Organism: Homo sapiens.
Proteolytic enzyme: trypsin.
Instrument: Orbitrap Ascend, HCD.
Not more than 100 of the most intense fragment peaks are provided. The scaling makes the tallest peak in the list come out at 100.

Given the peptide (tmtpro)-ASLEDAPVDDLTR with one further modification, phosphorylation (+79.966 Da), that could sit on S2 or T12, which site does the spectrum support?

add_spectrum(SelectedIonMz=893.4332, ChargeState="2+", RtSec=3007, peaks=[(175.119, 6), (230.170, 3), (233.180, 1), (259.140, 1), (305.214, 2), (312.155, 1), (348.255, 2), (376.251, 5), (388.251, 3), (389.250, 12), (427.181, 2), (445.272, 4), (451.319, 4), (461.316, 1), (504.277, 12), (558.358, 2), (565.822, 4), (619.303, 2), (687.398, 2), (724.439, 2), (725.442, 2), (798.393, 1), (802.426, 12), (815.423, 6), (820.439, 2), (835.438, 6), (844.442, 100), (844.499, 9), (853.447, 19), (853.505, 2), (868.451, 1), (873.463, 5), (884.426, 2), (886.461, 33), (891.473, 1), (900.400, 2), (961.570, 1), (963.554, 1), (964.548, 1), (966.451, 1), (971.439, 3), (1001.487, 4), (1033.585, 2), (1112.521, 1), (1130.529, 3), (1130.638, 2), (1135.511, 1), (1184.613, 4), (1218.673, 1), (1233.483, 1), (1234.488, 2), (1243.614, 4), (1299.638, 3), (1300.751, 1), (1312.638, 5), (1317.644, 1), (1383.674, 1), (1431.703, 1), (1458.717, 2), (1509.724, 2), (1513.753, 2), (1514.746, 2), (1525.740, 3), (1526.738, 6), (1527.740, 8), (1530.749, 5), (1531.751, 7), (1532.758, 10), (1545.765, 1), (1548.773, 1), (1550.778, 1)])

Modification site S2, peptide (tmtpro)-AS(ph)LEDAPVDDLTR. y3 at 389.250, y4 at 504.277 and y8 at 886.461 can be matched with the modification on S2, but not with it on T12.

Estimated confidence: 99%
Peak assignments: y1 175.119; y2-NH3 259.140; whole tag 305.214; internal PVD 312.155; a1 348.255; b1 376.251; y3 389.250; internal PVDD 427.181; b2-H3PO4 445.272; y4 504.277; b3-H3PO4 558.358; y5 619.303; b4-H3PO4 687.398; y7-NH3 798.393; b5-H3PO4 802.426; y7 815.423; parent-H3PO4++ 844.442; y8-H2O 868.451; b6-H3PO4 873.463; parent-H2O++ 884.426; y8 886.461; b5 900.400; b6 971.439; y9 1001.487; y10-H2O 1112.521; y10 1130.529; b9-H3PO4 1184.613; y11 1243.614; b10-H3PO4 1299.638; y12-H3PO4 1312.638